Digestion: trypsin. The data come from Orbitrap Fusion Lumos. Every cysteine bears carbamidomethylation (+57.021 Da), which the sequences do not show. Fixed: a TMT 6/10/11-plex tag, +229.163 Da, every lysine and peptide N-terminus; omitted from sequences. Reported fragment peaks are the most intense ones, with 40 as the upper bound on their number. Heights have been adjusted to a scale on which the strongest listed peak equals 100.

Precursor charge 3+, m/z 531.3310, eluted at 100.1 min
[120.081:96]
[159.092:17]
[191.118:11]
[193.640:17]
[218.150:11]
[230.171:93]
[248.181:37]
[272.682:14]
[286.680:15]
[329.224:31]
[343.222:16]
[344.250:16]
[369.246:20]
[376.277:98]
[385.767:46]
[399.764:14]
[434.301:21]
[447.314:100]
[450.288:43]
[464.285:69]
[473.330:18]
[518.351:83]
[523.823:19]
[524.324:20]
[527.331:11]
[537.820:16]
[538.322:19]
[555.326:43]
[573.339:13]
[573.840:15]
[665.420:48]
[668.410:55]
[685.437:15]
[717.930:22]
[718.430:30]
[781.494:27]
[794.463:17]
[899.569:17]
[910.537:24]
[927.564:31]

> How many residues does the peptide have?
Residue count: 9.

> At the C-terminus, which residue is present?
Lysine, symbol K.

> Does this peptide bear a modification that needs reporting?
Negative.

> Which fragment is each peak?
y1 at 376.28, y2 at 447.31, y3 at 518.35, y4 at 665.42, y5 at 794.46, b1²⁺ at 193.64, b2²⁺ at 286.68, b3 at 685.44, b3²⁺ at 343.22, b4²⁺ at 399.76, b5 at 927.56, b5²⁺ at 464.29, b6²⁺ at 537.82, b7²⁺ at 573.34, b2-NH3 at 555.33, b3-NH3 at 668.41, b4-NH3 at 781.49, b5-NH3 at 910.54, a5 at 899.57, imm. F at 120.08, imm. W at 159.09, tag ion at 230.17, b6²⁺+i at 538.32, b7²⁺+i at 573.84

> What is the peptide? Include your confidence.
RWLLEFAAK
Estimated confidence: 0.99

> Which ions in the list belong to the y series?
y1, y2, y3, y4 and y5.

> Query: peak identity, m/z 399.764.
The ion at m/z 399.764 is b4²⁺, corresponding to the first 4 residues (RWLL), charge 2+.

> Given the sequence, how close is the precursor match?
Calculation gives m/z 531.3290, hence an error of +3.8 ppm.

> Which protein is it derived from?
Long-chain-fatty-acid--CoA ligase 6 (Acsl6, Q91WC3), residues 387 to 395.